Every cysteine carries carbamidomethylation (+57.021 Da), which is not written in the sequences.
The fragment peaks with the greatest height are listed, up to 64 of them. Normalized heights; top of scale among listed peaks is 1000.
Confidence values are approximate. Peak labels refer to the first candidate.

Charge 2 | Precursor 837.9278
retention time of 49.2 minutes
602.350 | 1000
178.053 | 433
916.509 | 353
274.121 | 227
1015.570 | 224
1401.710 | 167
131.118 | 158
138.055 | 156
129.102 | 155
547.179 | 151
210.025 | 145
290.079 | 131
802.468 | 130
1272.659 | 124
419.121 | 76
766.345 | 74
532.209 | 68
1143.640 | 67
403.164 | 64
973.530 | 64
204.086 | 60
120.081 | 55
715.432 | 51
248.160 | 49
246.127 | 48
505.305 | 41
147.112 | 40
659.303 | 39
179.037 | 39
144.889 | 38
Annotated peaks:
mz,ion
147.112,y1 +K
248.160,y2 +T
505.305,y5 +GSI
602.350,y6 +P
715.432,y7 +L
802.468,y8 +S
916.509,y9 +N
1015.570,y10 +V
1143.640,y11 +Q
1272.659,y12 +E
1401.710,y13 +E
274.121,b2 +IC
403.164,b3 +E
532.209,b4 +E
129.102,y1-H2O
246.127,a2
290.079,internal CE
419.121,internal CEE
547.179,internal CEEQ
Candidate peptides: {"ICEEQVNSLPGSITK": "90%"}
Calculated mass: 1673.8294 Da
Share of listed intensity explained: 72%
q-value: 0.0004
Taxon: Homo sapiens
Precursor neutral mass: 1673.841 Da

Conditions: This one is from Homo sapiens. Sample details: material: depleted plasma; treatment: adalimumab; clinical group: axial spondyloarthritis, responder. For digestion, trypsin was used. These spectra were measured on Q Exactive HF.